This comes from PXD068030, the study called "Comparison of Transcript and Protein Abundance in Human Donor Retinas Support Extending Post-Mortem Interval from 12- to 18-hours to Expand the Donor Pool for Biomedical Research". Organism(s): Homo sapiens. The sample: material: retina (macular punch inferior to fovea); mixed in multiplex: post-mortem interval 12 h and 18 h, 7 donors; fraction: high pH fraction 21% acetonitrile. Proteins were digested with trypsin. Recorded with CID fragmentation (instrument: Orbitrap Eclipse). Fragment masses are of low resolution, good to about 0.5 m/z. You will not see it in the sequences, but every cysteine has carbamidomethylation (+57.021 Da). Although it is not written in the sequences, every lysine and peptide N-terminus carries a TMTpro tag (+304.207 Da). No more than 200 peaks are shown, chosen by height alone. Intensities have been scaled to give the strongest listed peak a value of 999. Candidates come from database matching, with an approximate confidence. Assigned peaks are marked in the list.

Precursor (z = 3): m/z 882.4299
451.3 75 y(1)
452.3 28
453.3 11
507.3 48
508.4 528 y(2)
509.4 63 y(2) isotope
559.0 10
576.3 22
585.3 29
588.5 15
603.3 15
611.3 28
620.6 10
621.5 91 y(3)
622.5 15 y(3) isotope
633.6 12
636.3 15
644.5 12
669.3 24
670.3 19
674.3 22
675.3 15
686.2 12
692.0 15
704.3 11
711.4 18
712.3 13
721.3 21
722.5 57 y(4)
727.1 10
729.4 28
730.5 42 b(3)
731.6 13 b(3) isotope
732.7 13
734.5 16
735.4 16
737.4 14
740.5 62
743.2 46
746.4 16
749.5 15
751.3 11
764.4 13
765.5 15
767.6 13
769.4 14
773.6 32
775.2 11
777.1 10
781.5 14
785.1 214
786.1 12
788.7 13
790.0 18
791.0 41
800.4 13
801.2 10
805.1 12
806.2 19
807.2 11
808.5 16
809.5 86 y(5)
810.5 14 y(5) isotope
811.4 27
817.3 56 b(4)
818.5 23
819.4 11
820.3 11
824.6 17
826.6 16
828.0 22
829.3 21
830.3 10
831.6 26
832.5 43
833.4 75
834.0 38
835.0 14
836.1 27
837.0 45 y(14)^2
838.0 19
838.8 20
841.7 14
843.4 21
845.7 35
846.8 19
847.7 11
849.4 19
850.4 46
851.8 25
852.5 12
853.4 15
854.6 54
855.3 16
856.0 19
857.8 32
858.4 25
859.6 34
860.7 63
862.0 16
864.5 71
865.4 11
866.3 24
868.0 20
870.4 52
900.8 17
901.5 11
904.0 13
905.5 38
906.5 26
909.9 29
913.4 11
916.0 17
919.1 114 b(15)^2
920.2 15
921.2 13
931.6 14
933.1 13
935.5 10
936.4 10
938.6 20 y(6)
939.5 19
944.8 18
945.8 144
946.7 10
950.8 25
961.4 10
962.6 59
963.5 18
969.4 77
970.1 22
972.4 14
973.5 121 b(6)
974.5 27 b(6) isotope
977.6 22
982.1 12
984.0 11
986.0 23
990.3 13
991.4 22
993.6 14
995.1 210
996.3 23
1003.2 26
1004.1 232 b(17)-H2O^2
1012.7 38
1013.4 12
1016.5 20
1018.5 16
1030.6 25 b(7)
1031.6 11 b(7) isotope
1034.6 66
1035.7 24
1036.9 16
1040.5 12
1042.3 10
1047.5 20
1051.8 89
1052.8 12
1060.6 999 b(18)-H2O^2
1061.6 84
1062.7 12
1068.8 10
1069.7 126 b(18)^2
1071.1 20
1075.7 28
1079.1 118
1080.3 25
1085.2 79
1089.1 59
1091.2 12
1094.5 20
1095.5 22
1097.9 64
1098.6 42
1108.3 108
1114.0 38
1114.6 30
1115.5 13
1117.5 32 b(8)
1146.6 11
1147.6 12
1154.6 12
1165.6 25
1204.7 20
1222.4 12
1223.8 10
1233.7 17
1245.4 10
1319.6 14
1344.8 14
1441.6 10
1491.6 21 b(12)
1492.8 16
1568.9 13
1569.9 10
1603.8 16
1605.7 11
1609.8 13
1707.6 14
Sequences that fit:
#1 FDYSGVGSSDGN(deam)SEESTLGK, strong
Chemical formula: C100[13C]14H175N23[15N]4O44
Calculated monoisotopic mass: 2644.2637 Da
Explained intensity: 38%
Backbone bonds with an ion: 12 of 19
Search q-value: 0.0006
From protein: Palmitoyl-protein thioesterase ABHD10, mitochondrial (ABHD10, Q9NUJ1)
Protein positions: 110-129
Protein's organism: Homo sapiens
Precursor neutral mass: 2644.268 Da
Residues whose order the peaks leave open: F1-Y3, G5-V6, S9-N12, S13-E14